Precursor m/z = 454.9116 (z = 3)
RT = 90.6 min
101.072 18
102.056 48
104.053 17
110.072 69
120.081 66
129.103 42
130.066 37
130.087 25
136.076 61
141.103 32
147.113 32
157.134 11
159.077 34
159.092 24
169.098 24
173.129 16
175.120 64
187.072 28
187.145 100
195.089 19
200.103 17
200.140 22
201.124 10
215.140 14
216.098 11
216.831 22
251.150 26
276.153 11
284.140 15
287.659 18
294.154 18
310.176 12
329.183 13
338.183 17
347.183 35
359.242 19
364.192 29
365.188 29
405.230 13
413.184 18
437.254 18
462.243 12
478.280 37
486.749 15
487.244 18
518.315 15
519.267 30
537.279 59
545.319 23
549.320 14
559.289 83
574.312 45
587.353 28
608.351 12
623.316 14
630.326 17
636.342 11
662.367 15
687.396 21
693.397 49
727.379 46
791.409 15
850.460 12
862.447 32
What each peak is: y1+ +K 147.113; y2+ +E 276.153; y3+ +W 462.243; y4+ +P 559.289; y5+ +A 630.326; y6+ +P 727.379; y6++ 364.192; b2+ +HG 195.089; b3+ +V 294.154; b6+ +VSG 537.279; b7+ +V 636.342; y1-H2O+ 129.103; y1-NH3+ 130.087; y2-NH3++ 130.066; b6-H2O+ 519.267; a7+ 608.351; internal PWE 413.184; immonium E 102.056; immonium H 110.072; immonium W 159.092
Best candidate: HGVVSGVPAPWEK
Chance of being right: 99%
Other possibilities: none
Chemical formula: C63H95N17O17 | Monoisotopic mass: 1361.7092 Da | Error: +2.8 ppm | Explained intensity: 36% | Bond coverage: 9 of 12 | Protein match: Glutamate receptor ionotropic, NMDA 2B (GRIN2B, Q13224) | Species: Homo sapiens | Precursor neutral mass: 1361.713 Da | Residues the ladder does not order: H1-G2, V4-G6

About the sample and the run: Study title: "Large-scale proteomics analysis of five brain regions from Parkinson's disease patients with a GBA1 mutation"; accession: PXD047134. The sample material stems from Homo sapiens. Enzyme used for proteolysis: trypsin. The fragmentation method was HCD, and the measurements were made on Q Exactive HF.